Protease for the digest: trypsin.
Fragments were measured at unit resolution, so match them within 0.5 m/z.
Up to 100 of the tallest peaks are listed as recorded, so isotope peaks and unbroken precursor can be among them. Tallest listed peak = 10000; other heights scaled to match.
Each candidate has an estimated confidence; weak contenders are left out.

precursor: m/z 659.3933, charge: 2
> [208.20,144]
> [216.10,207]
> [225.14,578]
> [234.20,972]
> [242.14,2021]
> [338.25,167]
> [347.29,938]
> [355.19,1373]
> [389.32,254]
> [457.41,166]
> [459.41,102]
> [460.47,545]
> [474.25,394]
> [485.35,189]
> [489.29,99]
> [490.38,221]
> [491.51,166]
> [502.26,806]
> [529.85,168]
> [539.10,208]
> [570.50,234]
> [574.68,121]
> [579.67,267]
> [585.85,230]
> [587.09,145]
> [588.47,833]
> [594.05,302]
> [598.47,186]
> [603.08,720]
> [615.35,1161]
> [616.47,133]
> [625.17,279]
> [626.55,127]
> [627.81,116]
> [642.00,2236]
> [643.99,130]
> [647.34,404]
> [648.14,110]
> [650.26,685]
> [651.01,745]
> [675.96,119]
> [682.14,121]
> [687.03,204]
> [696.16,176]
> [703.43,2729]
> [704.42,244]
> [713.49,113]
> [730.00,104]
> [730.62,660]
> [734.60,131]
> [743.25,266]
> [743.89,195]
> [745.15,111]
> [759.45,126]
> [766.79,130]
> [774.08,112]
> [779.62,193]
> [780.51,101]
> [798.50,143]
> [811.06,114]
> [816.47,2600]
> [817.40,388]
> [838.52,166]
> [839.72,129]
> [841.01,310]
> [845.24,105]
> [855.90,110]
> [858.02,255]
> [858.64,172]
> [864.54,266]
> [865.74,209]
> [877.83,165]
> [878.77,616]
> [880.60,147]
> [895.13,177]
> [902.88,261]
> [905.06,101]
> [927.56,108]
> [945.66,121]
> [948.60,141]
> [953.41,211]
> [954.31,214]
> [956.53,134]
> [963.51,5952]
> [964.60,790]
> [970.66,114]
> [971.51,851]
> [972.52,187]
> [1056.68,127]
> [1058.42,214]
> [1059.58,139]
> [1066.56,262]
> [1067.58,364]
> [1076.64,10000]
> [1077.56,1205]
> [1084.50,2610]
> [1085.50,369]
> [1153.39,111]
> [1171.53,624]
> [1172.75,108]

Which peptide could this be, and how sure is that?
LQLFLDQILSK (0.99)

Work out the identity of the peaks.
y2-H2O 216.10, b2-NH3 225.14, y2 234.20, b2 242.14, y3 347.29, b3 355.19, a4 474.25, b4 502.26, y5-H2O 570.50, y5 588.47, b5 615.35, b5+i 616.47, y6 703.43, y6+i 704.42, y7 816.47, y7+i 817.40, y8 963.51, y8+i 964.60, b8 971.51, b8+i 972.52, b9-H2O 1066.56, b9-NH3 1067.58, y9 1076.64, y9+i 1077.56, b9 1084.50, b9+i 1085.50, b10 1171.53

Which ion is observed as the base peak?
The m/z 1076.64 peak is y9, meaning the last 9 residues (LFLDQILSK), charge 1+.

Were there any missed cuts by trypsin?
No.

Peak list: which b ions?
b2, b3, b4, b5, b8, b9 and b10.

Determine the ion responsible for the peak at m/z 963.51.
The identity of the m/z 963.51 peak is y8: the last 8 residues (FLDQILSK), charge 1+.